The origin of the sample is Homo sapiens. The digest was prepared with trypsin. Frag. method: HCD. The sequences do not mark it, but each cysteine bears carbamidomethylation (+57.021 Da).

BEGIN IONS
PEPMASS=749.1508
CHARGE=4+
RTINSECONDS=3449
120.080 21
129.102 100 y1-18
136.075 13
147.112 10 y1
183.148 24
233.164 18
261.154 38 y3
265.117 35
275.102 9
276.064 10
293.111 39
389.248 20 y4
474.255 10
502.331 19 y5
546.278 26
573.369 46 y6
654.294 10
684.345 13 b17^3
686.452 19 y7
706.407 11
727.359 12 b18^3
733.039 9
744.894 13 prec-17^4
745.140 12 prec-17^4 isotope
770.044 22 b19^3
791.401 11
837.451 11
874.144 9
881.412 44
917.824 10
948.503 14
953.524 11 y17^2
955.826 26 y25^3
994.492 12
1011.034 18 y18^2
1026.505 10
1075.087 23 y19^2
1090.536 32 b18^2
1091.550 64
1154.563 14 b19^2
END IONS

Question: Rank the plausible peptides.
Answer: KNMEQTIKDLQHRLDEAEQIALKGGK [99%]

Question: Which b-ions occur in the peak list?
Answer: b17, b18 and b19.

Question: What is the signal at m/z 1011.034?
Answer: The signal at m/z 1011.034 corresponds to y18^2, namely the last 18 residues (DLQHRLDEAEQIALKGGK), charge 2+.